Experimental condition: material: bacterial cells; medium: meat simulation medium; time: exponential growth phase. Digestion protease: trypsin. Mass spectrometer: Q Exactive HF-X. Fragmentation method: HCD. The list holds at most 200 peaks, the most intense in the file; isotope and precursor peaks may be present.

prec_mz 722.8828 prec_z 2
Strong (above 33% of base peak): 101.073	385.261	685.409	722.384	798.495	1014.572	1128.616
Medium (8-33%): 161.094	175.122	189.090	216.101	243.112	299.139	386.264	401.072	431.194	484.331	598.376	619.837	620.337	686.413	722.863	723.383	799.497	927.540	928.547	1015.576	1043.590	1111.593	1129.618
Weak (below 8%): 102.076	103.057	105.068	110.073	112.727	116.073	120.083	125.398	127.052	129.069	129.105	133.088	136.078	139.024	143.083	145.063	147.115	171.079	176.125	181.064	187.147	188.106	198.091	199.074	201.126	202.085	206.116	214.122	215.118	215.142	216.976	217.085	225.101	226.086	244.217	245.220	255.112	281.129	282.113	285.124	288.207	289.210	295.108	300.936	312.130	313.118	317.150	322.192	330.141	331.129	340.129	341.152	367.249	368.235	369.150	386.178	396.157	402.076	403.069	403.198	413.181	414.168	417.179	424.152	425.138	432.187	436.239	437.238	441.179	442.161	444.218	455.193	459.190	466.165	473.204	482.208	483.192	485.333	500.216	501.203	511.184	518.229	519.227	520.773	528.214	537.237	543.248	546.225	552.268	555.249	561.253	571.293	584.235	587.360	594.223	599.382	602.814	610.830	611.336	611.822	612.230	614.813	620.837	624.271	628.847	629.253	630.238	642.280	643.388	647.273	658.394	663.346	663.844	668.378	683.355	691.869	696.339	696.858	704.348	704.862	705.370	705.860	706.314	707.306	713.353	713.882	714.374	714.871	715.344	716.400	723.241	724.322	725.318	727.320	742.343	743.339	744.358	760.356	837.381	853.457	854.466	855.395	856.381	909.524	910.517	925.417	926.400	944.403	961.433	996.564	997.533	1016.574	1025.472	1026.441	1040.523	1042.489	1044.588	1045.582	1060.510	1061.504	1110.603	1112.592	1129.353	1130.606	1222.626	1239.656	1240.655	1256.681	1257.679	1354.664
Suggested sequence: TSQNSELSNVPLR [confident, 99%]
Mods: none; Mass error: +13.3 ppm; Share of listed intensity explained: 67%; Backbone bonds with an ion: 11 of 12; Order taken from the database: T1-S2
Assignments: 175.122 = y1 | 288.207 = y2 | 385.261 = y3 | 484.331 = y4 | 598.376 = y5 | 685.409 = y6 | 798.495 = y7 | 927.540 = y8 | 1014.572 = y9 | 1128.616 = y10 | 1256.681 = y11 | 628.847 = y11++ | 189.090 = b2 | 317.150 = b3 | 431.194 = b4 | 518.229 = b5 | 647.273 = b6 | 760.356 = b7 | 961.433 = b9 | 1060.510 = b10 | 367.249 = y3-H2O | 368.235 = y3-NH3 | 668.378 = y6-NH3 | 909.524 = y8-H2O | 996.564 = y9-H2O | 1110.603 = y10-H2O | 1111.593 = y10-NH3 | 1239.656 = y11-NH3 | 619.837 = y11-H2O++ | 663.844 = y12-NH3++ | 171.079 = b2-H2O | 299.139 = b3-H2O | 413.181 = b4-H2O | 414.168 = b4-NH3 | 500.216 = b5-H2O | 501.203 = b5-NH3 | 742.343 = b7-H2O | 944.403 = b9-NH3 | 1042.489 = b10-H2O | 161.094 = a2 | 403.198 = a4 | 713.882 = parent-H2O++ | 714.374 = parent-NH3++ | 188.106 = int SQ-CO | 198.091 = int SQ-H2O | 199.074 = int SE-H2O | 201.126 = int LS | 202.085 = int NS | 214.122 = int NV | 215.118 = int QN-CO | 216.101 = int SQ | 217.085 = int SE | 243.112 = int QN | 313.118 = int NSE-H2O | 331.129 = int NSE | 417.179 = int SQNS | 444.218 = int NSEL | 459.190 = int QNSE | 101.073 = Imm-Q | 102.076 = Imm-Q isotope | 176.125 = y1 isotope | 289.210 = y2 isotope | 386.264 = y3 isotope | 485.333 = y4 isotope | 519.227 = b5 isotope | 599.382 = y5 isotope | 620.337 = y11-H2O++ isotope | 620.837 = y11-H2O++ 2nd isotope | 686.413 = y6 isotope | 714.871 = parent-NH3++ isotope | 799.497 = y7 isotope | 928.547 = y8 isotope | 1015.576 = y9 isotope | 1016.574 = y9 2nd isotope | 1061.504 = b10 isotope | 1112.592 = y10-NH3 isotope | 1129.618 = y10 isotope | 1240.655 = y11-NH3 isotope | 1257.679 = y11 isotope